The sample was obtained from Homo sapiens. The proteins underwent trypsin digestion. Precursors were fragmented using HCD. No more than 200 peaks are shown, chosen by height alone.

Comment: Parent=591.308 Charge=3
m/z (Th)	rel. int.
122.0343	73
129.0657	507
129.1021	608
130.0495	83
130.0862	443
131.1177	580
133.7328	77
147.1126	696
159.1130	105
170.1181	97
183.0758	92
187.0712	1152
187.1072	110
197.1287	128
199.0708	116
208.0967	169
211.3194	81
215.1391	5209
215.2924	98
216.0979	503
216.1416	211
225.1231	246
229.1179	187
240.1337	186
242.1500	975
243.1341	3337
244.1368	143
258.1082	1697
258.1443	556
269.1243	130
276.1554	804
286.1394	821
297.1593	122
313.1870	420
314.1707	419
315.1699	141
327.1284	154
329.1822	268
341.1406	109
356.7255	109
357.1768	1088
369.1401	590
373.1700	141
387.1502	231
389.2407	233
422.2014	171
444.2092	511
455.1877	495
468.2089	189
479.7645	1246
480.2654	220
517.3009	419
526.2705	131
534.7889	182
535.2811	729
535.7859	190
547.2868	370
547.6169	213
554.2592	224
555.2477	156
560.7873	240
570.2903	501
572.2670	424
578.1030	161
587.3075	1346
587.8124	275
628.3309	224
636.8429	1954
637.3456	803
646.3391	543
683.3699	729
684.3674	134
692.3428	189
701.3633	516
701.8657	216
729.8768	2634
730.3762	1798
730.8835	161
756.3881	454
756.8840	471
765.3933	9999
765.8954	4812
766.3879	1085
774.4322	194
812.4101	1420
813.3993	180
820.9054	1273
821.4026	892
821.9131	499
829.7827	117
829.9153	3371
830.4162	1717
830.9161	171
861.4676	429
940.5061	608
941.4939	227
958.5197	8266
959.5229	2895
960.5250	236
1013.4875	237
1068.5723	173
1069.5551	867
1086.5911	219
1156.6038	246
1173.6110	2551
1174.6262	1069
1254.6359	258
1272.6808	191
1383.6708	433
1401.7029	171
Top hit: IQ(deam)AGEVSQPSKEQLEK
Chance of being right: 99%
Alternative assignments: none
Formula: C75H126N20O29
Intensity explained: 87%
From protein: Partner of Y14 and mago (PYM1, Q9BRP8)
Neutral mass: 1770.902 Da
Stretches of unproven order: S7-Q8
Labelled peaks: {"129.0657": "int(AG)", "129.1021": "y1-H2O+", "130.0862": "y1-NH3+", "147.1126": "y1+", "159.1130": "int(VS-CO)", "187.0712": "int(GE)", "187.1072": "int(VS)", "215.1391": "a2+", "216.0979": "int(SQ)", "216.1416": "a2+ iso1", "225.1231": "b2-H2O+", "229.1179": "int(EV)", "242.1500": "int(QL)", "243.1341": "b2+", "244.1368": "b2+ iso1", "258.1082": "int(EQ)", "258.1443": "y2-H2O+", "276.1554": "y2+", "286.1394": "int(GEV)", "313.1870": "int(PSK)", "314.1707": "b3+", "357.1768": "int(AGEV)", "373.1700": "int(GEVS)", "387.1502": "int(Q(deam)AGE)", "389.2407": "y3+", "444.2092": "int(EVSQ)", "479.7645": "y8++", "480.2654": "y8++ iso1", "517.3009": "y4+", "534.7889": "y9-H2O++", "535.2811": "y9-NH3++", "535.7859": "y9-NH3++ iso1", "570.2903": "int(PSKEQ)", "587.3075": "y10++", "587.8124": "y10++ iso1", "628.3309": "y5-H2O+", "636.8429": "y11++", "637.3456": "y11++ iso1", "646.3391": "y5+", "683.3699": "int(PSKEQL)", "684.3674": "int(PSKEQL) iso1", "692.3428": "b13++", "701.3633": "y12++", "701.8657": "y12++ iso1", "729.8768": "y13++", "730.3762": "y13++ iso1", "730.8835": "y13++ iso2", "756.3881": "y14-H2O++", "756.8840": "y14-NH3++", "765.3933": "y14++", "765.8954": "y14++ iso1", "774.4322": "y6+", "813.3993": "b15++", "820.9054": "y15-H2O++", "821.4026": "y15-H2O++ iso1", "829.9153": "y15++", "830.4162": "y15++ iso1", "830.9161": "y15++ iso2", "861.4676": "y7+", "940.5061": "y8-H2O+", "941.4939": "y8-NH3+", "958.5197": "y8+", "959.5229": "y8+ iso1", "960.5250": "y8+ iso2", "1068.5723": "y9-H2O+", "1069.5551": "y9-NH3+", "1173.6110": "y10+", "1272.6808": "y11+", "1383.6708": "b13+"}